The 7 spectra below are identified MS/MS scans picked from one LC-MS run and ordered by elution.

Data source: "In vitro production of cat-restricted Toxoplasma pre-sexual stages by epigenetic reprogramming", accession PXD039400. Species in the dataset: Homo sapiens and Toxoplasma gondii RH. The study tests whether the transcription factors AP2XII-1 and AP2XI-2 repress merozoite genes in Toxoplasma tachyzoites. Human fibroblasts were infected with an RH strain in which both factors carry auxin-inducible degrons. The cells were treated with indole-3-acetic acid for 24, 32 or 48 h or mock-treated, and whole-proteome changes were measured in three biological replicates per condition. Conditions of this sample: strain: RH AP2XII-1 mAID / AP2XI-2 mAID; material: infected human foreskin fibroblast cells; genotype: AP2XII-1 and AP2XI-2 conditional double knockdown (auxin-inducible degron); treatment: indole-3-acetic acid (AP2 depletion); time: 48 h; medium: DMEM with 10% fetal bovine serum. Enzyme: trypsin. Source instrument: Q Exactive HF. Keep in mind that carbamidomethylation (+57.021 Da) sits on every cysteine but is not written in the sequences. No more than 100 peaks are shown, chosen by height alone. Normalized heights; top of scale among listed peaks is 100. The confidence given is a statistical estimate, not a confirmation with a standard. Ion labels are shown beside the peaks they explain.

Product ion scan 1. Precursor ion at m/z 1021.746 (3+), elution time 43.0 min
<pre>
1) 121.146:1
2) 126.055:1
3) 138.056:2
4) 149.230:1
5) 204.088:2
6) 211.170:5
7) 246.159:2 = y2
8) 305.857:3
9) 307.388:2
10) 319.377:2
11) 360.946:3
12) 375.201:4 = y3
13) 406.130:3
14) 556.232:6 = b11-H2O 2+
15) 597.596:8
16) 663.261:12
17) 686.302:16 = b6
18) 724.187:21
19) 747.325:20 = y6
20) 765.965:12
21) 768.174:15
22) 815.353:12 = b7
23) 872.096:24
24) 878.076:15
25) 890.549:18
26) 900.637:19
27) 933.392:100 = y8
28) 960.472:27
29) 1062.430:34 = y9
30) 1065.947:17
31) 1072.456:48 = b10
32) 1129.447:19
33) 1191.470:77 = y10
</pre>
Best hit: AREEAEEGAEGGQQGDEEEEGENEEEAR, 0.90
Cleavages seen: 9 of 27; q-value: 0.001; Source protein: Radical SAM domain-containing protein (TGRH88_021390, A0A7J6KEJ6); Position in protein: 157-184; Measured neutral mass: 3062.216 Da

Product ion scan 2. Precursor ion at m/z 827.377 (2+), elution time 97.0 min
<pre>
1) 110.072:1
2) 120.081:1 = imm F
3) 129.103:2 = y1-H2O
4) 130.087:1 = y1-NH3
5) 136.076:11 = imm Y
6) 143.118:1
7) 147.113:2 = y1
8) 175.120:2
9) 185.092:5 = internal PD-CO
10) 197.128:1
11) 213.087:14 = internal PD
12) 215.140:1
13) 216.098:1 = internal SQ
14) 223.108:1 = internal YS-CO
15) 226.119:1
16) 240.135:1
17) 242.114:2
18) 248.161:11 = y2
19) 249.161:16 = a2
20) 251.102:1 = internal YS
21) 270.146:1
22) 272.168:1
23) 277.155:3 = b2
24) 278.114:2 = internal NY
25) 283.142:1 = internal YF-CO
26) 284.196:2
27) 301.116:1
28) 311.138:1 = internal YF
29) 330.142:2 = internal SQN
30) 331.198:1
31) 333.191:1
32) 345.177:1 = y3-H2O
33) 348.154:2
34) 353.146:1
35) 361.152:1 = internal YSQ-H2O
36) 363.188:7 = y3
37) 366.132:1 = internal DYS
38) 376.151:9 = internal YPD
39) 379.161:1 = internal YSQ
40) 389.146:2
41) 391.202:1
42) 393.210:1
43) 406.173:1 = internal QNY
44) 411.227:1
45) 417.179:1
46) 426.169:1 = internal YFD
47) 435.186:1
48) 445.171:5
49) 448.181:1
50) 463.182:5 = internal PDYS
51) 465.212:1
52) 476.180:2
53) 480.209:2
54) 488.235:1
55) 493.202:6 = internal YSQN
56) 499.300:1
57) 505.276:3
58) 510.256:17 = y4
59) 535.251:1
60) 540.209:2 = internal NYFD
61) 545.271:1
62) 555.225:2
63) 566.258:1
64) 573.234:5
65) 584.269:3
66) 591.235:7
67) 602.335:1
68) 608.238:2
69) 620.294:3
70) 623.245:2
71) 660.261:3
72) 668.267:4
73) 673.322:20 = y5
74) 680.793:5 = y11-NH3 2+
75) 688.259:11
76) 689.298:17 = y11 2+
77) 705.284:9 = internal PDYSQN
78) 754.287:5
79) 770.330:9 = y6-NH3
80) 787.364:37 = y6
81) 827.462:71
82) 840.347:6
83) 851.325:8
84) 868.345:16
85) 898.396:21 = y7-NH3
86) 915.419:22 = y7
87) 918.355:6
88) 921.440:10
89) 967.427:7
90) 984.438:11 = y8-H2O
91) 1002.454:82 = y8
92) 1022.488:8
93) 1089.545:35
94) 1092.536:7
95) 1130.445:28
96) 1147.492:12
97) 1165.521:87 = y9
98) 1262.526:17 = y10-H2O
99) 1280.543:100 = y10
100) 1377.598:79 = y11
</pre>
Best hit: LYPDYSQNYFDTK, 0.99
Cleavages seen: 11 of 12; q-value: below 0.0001; Source protein: Uncharacterized protein (BN1205_074190, B9PKR3); Position in protein: 77-89; Measured neutral mass: 1652.739 Da

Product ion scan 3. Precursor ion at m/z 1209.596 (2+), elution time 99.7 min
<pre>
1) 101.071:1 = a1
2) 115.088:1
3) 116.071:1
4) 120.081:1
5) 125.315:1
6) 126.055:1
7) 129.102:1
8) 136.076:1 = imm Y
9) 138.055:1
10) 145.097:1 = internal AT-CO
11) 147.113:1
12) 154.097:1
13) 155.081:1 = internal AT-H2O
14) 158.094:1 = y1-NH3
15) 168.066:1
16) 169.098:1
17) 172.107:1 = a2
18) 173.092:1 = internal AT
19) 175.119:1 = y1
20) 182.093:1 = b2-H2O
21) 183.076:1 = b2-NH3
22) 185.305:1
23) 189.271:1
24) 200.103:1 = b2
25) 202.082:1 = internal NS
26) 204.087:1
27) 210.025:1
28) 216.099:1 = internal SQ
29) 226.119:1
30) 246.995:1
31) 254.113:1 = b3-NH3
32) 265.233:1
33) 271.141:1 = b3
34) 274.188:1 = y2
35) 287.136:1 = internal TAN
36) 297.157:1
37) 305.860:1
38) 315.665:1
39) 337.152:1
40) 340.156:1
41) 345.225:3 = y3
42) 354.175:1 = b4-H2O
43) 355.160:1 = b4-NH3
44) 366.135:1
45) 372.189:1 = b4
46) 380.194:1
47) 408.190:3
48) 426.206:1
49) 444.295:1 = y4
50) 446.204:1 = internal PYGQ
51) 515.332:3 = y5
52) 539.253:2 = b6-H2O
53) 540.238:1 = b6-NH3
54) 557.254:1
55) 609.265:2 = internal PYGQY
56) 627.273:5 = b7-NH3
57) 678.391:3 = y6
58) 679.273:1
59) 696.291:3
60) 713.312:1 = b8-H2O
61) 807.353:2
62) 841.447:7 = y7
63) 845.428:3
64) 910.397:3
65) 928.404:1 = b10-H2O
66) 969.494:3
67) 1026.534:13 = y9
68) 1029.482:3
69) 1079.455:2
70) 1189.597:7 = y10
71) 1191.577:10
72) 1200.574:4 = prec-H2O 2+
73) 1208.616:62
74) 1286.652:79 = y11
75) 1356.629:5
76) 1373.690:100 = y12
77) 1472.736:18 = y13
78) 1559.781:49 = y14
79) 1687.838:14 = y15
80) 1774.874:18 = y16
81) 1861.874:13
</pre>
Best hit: QAATANSSQSVSPYGQYYAVAVR, 0.99
Cleavages seen: 18 of 22; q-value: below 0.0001; Source protein: Zinc finger (CCCH type) motif-containing protein (BN1205_015560, A0A0F7V437); Position in protein: 176-198; Measured neutral mass: 2417.177 Da

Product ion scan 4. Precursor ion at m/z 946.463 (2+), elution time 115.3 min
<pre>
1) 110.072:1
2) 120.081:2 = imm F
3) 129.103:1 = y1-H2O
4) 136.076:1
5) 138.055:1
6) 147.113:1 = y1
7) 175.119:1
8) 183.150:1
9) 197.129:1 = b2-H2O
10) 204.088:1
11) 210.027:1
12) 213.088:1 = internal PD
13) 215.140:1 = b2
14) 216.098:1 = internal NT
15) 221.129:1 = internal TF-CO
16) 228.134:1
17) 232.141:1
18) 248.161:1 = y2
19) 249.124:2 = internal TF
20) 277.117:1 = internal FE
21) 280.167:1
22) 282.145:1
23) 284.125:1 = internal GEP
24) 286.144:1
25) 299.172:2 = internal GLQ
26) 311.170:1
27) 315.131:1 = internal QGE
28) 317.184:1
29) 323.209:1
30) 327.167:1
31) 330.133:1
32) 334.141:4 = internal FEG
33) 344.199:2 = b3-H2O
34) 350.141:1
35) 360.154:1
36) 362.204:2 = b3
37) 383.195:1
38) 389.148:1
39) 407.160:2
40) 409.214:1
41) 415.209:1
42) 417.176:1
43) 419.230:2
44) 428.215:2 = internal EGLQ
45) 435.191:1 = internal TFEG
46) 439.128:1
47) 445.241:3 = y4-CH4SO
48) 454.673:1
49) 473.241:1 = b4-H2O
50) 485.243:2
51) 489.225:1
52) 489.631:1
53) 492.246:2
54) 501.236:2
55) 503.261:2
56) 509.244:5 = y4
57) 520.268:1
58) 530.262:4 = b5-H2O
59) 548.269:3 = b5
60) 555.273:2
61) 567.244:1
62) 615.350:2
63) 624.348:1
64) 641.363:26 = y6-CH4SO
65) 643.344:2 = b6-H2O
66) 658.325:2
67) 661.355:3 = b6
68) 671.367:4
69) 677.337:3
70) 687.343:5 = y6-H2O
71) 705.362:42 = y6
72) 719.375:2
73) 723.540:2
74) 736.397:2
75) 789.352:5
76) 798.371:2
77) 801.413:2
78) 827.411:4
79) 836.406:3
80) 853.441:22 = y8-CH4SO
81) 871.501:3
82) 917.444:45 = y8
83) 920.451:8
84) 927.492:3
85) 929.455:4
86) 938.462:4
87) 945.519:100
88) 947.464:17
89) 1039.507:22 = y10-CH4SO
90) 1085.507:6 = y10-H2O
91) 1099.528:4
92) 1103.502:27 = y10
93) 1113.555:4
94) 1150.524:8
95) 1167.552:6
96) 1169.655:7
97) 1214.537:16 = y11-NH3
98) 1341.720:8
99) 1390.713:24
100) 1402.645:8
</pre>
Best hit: LTFEGLQGEPDPVM[Oxidation]NTK, 0.99
Cleavages seen: 10 of 16; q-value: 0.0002; Measured neutral mass: 1890.911 Da

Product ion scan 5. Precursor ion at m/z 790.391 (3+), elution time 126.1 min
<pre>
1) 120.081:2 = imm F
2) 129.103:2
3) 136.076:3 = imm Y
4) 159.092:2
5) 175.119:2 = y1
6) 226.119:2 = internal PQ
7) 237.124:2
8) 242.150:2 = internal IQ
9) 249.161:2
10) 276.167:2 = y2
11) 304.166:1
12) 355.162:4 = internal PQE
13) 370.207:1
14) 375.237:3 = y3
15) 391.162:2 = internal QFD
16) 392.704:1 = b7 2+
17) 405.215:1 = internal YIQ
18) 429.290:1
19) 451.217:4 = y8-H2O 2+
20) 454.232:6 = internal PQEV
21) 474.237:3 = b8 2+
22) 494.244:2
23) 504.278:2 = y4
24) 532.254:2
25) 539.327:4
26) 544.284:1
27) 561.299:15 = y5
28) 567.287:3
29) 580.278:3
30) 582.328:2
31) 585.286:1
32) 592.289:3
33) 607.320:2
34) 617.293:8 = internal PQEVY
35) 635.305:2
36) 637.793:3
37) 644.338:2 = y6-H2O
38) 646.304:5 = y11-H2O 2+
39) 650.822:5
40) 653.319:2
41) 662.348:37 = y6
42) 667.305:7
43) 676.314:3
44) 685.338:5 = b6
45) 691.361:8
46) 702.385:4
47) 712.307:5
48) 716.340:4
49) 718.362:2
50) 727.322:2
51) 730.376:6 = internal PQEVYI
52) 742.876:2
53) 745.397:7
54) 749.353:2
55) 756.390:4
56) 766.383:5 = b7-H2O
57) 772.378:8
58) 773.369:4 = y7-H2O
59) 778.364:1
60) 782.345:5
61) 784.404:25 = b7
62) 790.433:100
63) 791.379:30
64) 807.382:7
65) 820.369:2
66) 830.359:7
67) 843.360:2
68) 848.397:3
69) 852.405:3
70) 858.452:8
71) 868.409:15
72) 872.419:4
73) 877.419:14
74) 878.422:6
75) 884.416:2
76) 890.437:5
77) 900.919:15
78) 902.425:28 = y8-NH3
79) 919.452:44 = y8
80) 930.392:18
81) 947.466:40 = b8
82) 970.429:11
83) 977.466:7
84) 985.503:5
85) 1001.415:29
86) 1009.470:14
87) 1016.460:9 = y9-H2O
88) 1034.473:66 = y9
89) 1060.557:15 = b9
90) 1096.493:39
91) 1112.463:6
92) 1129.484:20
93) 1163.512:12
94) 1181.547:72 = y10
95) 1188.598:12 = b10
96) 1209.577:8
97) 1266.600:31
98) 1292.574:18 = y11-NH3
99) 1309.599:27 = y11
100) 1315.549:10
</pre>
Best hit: MAKPQEVYIQFDQETGEVTR, 0.99
Cleavages seen: 13 of 19; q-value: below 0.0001; Source protein: Exportin, putative (BN1205_002330, B9QCZ2); Position in protein: 465-484; Measured neutral mass: 2368.151 Da
Likely also present: ALQGLSMADVNMTAR [z=2] - b4 370.207, y5 592.289, y6 691.361, y8 877.419

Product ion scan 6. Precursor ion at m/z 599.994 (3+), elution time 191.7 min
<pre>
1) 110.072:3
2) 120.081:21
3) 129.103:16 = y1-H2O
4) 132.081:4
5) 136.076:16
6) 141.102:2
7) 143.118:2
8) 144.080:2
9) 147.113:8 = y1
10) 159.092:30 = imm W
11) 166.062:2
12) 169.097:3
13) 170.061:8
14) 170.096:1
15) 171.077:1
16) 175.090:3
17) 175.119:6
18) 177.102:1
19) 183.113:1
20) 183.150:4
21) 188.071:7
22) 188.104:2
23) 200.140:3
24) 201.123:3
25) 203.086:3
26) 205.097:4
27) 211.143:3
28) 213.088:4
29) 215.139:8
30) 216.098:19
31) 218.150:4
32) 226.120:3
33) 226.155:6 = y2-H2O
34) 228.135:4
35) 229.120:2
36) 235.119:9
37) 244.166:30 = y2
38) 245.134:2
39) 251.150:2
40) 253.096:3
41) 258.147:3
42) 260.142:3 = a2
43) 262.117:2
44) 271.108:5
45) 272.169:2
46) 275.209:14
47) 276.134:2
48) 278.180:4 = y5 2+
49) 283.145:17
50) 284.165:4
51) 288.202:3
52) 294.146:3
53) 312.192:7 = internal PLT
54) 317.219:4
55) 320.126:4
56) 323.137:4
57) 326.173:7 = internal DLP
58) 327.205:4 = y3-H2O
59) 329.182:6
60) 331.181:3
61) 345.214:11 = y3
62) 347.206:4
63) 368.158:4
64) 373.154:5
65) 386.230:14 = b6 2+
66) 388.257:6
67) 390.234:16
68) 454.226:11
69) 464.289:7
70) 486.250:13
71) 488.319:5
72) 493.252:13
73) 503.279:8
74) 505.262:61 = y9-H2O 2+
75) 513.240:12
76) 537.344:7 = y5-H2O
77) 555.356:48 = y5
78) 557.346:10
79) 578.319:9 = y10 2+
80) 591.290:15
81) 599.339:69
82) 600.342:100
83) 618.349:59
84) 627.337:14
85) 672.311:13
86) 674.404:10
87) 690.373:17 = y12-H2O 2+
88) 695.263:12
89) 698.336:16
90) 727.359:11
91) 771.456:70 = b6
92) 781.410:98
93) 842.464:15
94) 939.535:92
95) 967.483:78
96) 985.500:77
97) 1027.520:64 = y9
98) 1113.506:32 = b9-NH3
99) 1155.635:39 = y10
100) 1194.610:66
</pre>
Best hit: WTLELKEDDLPLTPK, 0.90
Cleavages seen: 6 of 14; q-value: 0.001; Source protein: SAG-related sequence protein SRS40D (BN1205_065640, V4ZJH8); Position in protein: 171-185; Measured neutral mass: 1796.960 Da

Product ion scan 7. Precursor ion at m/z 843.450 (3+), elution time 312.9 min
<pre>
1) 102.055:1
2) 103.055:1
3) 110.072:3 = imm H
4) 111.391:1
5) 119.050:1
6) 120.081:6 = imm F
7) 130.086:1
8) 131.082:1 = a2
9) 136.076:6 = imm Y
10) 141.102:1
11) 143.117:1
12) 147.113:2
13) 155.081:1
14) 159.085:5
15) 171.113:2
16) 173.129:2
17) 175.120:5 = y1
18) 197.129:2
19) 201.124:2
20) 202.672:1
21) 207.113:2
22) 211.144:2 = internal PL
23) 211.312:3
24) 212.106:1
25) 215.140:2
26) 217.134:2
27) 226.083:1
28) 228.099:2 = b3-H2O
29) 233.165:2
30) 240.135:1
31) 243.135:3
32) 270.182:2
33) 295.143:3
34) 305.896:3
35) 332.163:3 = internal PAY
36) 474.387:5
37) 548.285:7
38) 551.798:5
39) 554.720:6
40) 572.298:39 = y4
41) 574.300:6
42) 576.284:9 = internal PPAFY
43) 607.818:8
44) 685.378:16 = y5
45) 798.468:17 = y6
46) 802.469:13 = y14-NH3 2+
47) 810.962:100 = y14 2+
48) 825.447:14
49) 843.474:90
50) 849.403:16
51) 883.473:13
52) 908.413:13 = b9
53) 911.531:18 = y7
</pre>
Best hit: SASSPPAFYPPLPAYALLLPYHR, 0.90
Cleavages seen: 6 of 22; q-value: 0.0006; Source protein: Non-specific serine/threonine protein kinase (BN1205_015350, B9Q562); Position in protein: 1148-1170; Measured neutral mass: 2527.328 Da